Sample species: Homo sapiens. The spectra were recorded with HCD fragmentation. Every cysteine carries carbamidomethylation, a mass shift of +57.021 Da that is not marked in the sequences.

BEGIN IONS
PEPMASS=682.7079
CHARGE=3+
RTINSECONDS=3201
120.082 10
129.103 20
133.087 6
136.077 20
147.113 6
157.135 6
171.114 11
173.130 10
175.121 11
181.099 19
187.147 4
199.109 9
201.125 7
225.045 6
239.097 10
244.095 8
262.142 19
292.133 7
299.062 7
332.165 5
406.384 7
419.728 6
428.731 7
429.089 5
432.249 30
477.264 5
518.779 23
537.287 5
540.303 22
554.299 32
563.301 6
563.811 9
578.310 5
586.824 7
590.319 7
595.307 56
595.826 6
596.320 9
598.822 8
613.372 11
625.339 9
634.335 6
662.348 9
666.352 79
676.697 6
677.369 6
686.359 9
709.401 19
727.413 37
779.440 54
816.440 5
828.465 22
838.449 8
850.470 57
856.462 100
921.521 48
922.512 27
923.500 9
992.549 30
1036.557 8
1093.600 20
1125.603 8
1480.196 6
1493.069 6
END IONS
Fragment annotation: y1 (147.113), y2 (262.142), y4 (432.249), y5 (595.307), y6 (666.352), y7 (779.440), y8 (850.470), y9 (921.521), y10 (992.549), y11 (1093.600), y12 2+ (595.826), b7 (856.462), b7 2+ (428.731), b8 2+ (477.264), b10 (1125.603), b10 2+ (563.301), b11 2+ (598.822), b12 2+ (634.335), y1-H2O (129.103), y12-H2O 2+ (586.824), b7-H2O (838.449), b7-H2O 2+ (419.728), b9-H2O (1036.557), b9-H2O 2+ (518.779), b10-H2O 2+ (554.299), b11-NH3 2+ (590.319), b12-H2O 2+ (625.339), precursor-H2O 3+ (676.697), int. GL (171.114), int. PT-H2O (181.099), int. PT (199.109), int. NE (244.095), Imm-Y (136.077)
Proposed sequence: VMRIINEPTAAAIAYGLDK 90%
Modifications: none
Calculated monoisotopic mass: 2045.0979 Da
Matched intensity: 70%
Backbone bonds with an ion: 11 of 18
Protein: Endoplasmic reticulum chaperone BiP (HSPA5, P11021)
Organism: Homo sapiens
Order not shown by the fragments: V1-E7, G16-L17